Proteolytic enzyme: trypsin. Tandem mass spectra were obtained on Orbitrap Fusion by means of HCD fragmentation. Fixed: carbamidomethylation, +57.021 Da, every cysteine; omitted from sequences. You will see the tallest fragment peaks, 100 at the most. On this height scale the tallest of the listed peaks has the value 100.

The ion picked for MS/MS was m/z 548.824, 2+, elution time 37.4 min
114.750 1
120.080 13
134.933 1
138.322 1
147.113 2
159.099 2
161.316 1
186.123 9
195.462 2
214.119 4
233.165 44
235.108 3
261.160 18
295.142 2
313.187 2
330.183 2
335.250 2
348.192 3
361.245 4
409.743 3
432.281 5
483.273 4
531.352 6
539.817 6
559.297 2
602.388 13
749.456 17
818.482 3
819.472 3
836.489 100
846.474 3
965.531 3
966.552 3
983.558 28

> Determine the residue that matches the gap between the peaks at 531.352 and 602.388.
The two peaks differ by 71.036; this matches alanine (A), residue mass 71.037.

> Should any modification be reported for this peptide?
Negative.

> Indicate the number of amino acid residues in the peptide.
Its length is 10 residues.

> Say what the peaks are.
147.113 y1 +K, 361.245 y3 +TL, 432.281 y4 +A, 531.352 y5 +V, 602.388 y6 +A, 749.456 y7 +F, 836.489 y8 +S, 983.558 y9 +F, 261.160 b2 +IF, 348.192 b3 +S, 818.482 y8-18, 409.743 y8-18^2, 483.273 y9-18^2, 330.183 b3-18, 233.165 a2, 539.817 precursor-18^2, 235.108 internal-FS, 120.080 F immonium

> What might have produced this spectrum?
1) IFSFAVATLK	firm, 99%

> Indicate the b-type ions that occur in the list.
b2 and b3.

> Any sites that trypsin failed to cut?
There are none.

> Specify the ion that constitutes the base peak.
m/z 836.489 is labelled y8, which refers to the last 8 residues (SFAVATLK), charge 1+.

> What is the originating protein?
Spermatogenesis-associated protein 20-like TRX domain-containing protein (FEAC_24480, A0A0D8FU97), residues 307 to 316.